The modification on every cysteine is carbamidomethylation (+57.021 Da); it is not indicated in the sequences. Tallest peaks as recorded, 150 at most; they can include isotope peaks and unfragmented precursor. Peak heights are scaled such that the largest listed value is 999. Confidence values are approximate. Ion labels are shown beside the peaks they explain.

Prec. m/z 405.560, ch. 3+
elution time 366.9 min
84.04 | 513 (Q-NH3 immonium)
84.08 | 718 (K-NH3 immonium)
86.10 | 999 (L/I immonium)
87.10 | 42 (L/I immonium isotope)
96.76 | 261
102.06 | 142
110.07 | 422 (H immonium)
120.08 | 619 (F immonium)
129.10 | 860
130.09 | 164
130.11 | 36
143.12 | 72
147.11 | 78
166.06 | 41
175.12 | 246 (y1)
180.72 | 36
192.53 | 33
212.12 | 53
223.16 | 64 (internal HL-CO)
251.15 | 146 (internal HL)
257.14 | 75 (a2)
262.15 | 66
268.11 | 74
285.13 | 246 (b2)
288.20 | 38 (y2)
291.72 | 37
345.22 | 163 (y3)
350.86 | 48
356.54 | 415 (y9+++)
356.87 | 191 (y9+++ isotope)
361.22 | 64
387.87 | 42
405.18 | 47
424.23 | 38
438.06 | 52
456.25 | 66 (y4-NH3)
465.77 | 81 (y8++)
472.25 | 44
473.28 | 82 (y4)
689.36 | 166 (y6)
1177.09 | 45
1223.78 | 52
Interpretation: FHLKTDQGIR - 0.99
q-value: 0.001
Source protein: Catalase (TRIADDRAFT_63434, B3SC13)
Position in protein: 232-241
Precursor neutral mass: 1213.658 Da
Stretches of unproven order: L3-K4, T5-D6

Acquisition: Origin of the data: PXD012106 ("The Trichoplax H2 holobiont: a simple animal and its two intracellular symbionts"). The specimen is from Trichoplax sp. H2. Recorded for this sample: material: whole animals. The proteins underwent trypsin digestion. Which instrument and fragmentation? Q Exactive and HCD.